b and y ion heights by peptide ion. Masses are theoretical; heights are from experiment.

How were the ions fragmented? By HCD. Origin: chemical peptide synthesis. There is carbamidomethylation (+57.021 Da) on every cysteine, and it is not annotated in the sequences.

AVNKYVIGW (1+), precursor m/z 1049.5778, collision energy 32
171.113 17 b_2
285.156 30 b_3
413.251 42 b_4
576.314 100 b_5
675.382 92 b_6
788.466 34 b_7
845.488 10 b_8
879.472 4 y_7

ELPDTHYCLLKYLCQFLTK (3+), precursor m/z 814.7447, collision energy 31
147.113 22 y_1
243.134 26 b_2
248.160 34 y_2
361.245 13 y_3
508.313 12 y_4
600.826 17 y_9^2
636.372 10 y_5
793.925 6 y_12^2
796.402 39 y_6
875.457 26 y_13^2
909.486 33 y_7
943.986 25 y_14^2
994.510 29 y_15^2
1052.024 13 y_16^2
1072.550 58 y_8
1100.550 100 y_17^2
1129.498 3 b_9
1200.645 20 y_9
1242.582 6 b_10
1313.729 9 y_10
1426.813 3 y_11

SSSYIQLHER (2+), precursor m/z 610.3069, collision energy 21
175.071 11 b_2
175.119 16 y_1
262.103 9 b_3
304.162 25 y_2
398.227 5 y_6^2
425.167 28 b_4
441.220 48 y_3
479.759 30 y_7^2
523.275 100 y_8^2
538.251 23 b_5
554.305 39 y_4
566.791 20 y_9^2
666.309 9 b_6
682.363 84 y_5
779.393 12 b_7
795.447 50 y_6
916.452 13 b_8
958.510 17 y_7
1045.542 26 y_8

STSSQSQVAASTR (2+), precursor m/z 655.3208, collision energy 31
175.119 4 y_1
189.087 22 b_2
276.167 8 y_2
363.151 5 b_4
363.199 34 y_3
434.236 40 y_4
474.249 5 y_9^2
491.210 9 b_5
505.273 71 y_5
561.281 5 y_11^2
604.341 42 y_6
732.400 34 y_7
805.369 4 b_8
819.432 100 y_8
947.490 30 y_9
1034.522 25 y_10
1121.555 30 y_11

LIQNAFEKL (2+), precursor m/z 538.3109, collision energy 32
132.102 5 y_1
227.175 35 b_2
260.197 44 y_2
355.234 10 b_3
389.239 20 y_3
425.227 8 y_7^2
469.277 2 b_4
481.769 4 y_8^2
536.308 27 y_4
540.314 8 b_5
607.345 23 y_5
687.382 2 b_6
721.388 46 y_6
816.425 2 b_7
849.446 100 y_7
944.520 1 b_8
962.531 23 y_8

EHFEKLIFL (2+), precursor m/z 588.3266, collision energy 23
132.102 10 y_1
267.109 57 b_2
279.170 100 y_2
392.254 6 y_3
392.703 1 b_6^2
414.177 12 b_3
449.245 10 b_7^2
505.338 2 y_4
522.779 59 b_8^2
523.805 25 y_8^2
543.220 5 b_4
633.433 7 y_5
671.315 4 b_5
762.476 15 y_6
784.399 18 b_6
897.483 53 b_7
909.544 61 y_7
1044.551 7 b_8

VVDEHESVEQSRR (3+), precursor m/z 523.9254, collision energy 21
175.119 1 y_1
199.144 16 b_2
273.659 2 y_4^2
314.171 2 b_3
431.230 2 y_7^2
443.214 1 b_4
495.752 3 y_8^2
564.281 9 y_9^2
580.273 1 b_5
628.803 7 y_10^2
686.316 100 y_11^2
698.329 1 b_12^2
709.315 1 b_6
735.850 15 y_12^2
1024.458 1 b_9

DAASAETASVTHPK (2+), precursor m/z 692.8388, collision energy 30
147.113 100 y_1
187.071 67 b_2
244.166 97 y_2
258.108 77 b_3
345.140 41 b_4
545.220 22 b_6
668.373 46 y_6
739.410 40 y_7
840.457 84 y_8
969.500 73 y_9
1040.537 49 y_10
1127.569 33 y_11